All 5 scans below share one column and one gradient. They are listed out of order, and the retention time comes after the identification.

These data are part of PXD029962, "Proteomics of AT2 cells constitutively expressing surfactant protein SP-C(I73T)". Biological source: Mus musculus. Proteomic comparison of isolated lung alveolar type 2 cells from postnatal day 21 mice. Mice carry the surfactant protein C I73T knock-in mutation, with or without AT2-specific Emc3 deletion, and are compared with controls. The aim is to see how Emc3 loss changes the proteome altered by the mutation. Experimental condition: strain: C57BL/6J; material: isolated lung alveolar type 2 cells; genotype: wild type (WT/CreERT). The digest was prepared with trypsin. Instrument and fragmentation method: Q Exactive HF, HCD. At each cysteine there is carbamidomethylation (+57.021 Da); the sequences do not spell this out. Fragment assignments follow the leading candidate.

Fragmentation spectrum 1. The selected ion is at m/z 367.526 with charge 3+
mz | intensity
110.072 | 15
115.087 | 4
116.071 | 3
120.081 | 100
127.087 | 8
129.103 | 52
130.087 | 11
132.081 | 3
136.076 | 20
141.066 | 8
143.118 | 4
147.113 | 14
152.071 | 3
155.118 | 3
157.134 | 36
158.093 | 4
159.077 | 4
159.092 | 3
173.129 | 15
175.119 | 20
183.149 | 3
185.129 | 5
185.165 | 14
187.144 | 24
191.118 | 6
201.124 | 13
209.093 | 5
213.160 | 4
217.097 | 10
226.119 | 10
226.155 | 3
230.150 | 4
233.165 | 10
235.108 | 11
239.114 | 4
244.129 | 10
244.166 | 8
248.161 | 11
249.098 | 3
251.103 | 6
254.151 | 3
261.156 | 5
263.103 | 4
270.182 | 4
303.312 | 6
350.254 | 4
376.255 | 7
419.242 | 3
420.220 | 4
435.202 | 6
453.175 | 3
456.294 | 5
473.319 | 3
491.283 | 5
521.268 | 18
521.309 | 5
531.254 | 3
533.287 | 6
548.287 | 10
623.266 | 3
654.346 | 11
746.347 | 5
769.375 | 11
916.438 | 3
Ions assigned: {"147.113": "y1 +K", "248.161": "y2 +T", "376.255": "y3 +K", "491.283": "y4 +D", "654.346": "y5 +Y", "769.375": "y6 +D", "916.438": "y7 +F", "185.129": "b2 +AL", "129.103": "y1-H2O", "130.087": "y1-NH3", "230.150": "y2-H2O", "116.071": "y2-NH3 2+", "157.134": "a2", "120.081": "imm(F)", "136.076": "imm(Y)"}
Plausible peptides: {"ALFDYDKTK": "almost certain"}
Elution time: 47.4 minutes

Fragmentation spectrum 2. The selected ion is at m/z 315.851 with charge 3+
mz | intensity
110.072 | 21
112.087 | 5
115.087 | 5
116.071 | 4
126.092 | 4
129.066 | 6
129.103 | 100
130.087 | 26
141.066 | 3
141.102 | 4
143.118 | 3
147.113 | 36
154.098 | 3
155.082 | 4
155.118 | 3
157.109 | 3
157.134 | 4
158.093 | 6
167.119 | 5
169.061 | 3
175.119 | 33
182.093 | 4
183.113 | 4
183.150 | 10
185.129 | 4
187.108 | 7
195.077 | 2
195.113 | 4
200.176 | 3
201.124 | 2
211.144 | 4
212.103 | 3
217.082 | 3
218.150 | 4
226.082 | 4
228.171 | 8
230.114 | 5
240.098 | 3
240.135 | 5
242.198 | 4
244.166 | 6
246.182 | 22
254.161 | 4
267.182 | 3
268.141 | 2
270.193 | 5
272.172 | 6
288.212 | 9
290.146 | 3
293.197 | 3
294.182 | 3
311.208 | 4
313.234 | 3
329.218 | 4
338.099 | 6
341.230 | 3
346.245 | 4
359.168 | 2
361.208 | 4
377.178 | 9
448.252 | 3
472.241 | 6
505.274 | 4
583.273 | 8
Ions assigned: {"147.113": "y1 +K", "246.182": "y2 +V", "361.208": "y3 +D", "228.171": "b2 +KV", "329.218": "b3 +T", "129.103": "y1-H2O", "130.087": "y1-NH3", "472.241": "y4-NH3", "211.144": "b2-NH3", "311.208": "b3-H2O", "200.176": "a2"}
Plausible peptides: {"KVTQQDVK": "almost certain"}
Elution time: 6.9 minutes

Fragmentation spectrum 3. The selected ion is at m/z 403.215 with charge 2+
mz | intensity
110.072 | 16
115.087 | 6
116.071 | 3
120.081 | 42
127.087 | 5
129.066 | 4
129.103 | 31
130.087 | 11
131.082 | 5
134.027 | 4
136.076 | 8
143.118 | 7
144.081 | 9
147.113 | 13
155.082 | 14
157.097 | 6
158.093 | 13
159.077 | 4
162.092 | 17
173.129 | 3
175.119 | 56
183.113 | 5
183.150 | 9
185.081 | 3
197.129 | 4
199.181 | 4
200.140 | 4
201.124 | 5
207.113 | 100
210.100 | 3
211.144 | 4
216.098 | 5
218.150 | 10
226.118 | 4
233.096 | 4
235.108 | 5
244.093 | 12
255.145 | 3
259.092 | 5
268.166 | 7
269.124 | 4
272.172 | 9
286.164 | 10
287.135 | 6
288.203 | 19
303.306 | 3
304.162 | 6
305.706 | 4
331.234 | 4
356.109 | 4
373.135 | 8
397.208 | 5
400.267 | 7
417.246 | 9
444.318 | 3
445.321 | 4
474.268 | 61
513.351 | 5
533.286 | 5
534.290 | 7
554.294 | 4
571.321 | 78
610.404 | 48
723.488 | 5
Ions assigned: {"175.119": "y1 +R", "304.162": "y2 +E", "417.246": "y3 +I", "474.268": "y4 +G", "571.321": "y5 +P", "286.164": "y5 2+", "235.108": "b2 +SF", "158.093": "y1-NH3", "287.135": "y2-NH3", "554.294": "y5-NH3", "207.113": "a2", "127.087": "internal-PG-CO", "155.082": "internal-PG", "268.166": "internal-PGI", "397.208": "internal-PGIE", "120.081": "imm(F)"}
Plausible peptides: {"SFPGIER": "highly likely"}
Elution time: 47.7 minutes

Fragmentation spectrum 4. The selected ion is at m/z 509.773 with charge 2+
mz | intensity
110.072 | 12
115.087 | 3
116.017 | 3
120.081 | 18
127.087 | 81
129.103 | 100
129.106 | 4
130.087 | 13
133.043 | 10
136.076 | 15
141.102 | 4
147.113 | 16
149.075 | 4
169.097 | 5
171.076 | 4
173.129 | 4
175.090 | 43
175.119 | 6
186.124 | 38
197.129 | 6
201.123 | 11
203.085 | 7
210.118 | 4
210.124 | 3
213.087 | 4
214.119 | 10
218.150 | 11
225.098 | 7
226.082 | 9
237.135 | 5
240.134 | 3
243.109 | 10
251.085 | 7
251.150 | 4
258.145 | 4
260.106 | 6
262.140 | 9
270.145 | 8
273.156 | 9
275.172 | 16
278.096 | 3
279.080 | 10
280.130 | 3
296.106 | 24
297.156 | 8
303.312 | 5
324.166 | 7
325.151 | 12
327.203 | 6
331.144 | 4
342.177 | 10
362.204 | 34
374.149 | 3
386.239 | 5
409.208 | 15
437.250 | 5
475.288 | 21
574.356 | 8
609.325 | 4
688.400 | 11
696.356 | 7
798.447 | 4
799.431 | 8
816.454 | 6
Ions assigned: {"218.150": "y2 +KA", "275.172": "y3 +G", "362.204": "y4 +S", "475.288": "y5 +L", "574.356": "y6 +V", "688.400": "y7 +N", "816.454": "y8 +Q", "203.085": "b2 +AM", "331.144": "b3 +Q", "201.123": "y2-NH3", "258.145": "y3-NH3", "798.447": "y8-H2O", "799.431": "y8-NH3", "175.090": "a2", "273.156": "internal-SGK", "327.203": "internal-NVL", "342.177": "internal-QNV", "374.149": "internal-MQN", "386.239": "internal-LSGK"}
Plausible peptides: {"AMQNVLSGKA": "almost certain"}
Elution time: 44.5 minutes

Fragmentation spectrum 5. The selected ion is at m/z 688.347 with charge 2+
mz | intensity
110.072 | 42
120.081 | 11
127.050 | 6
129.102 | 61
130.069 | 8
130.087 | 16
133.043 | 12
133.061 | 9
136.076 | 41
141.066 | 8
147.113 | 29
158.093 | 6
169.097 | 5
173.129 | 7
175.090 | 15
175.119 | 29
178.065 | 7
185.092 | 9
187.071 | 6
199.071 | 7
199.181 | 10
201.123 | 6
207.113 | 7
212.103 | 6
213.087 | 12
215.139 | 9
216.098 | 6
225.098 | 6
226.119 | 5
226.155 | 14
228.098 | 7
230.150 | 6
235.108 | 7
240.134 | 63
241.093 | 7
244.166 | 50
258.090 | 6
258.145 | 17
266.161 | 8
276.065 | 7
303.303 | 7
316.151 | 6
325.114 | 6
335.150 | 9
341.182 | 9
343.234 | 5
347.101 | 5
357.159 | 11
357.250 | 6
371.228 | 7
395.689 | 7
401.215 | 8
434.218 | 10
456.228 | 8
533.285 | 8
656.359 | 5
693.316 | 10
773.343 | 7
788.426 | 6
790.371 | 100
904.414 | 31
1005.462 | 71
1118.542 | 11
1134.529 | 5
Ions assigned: {"175.119": "y1 +R", "335.150": "y2 +C", "434.218": "y3 +V", "533.285": "y4 +V", "693.316": "y5 +C", "790.371": "y6 +P", "395.689": "y6 2+", "904.414": "y7 +N", "1005.462": "y8 +T", "1118.542": "y9 +I", "258.145": "b3 +GSI", "371.228": "b4 +I", "158.093": "y1-NH3", "773.343": "y6-NH3", "127.050": "b2-H2O", "240.134": "b3-H2O", "230.150": "a3", "343.234": "a4", "173.129": "internal-SI-CO", "201.123": "internal-SI", "212.103": "internal-NP", "215.139": "internal-IT", "216.098": "internal-TN", "258.090": "internal-PC", "357.159": "internal-PCV", "456.228": "internal-PCVV", "133.043": "imm(C(cam))"}
Plausible peptides: {"GSIITNPCVVCR": "almost certain"}
Elution time: 60.7 minutes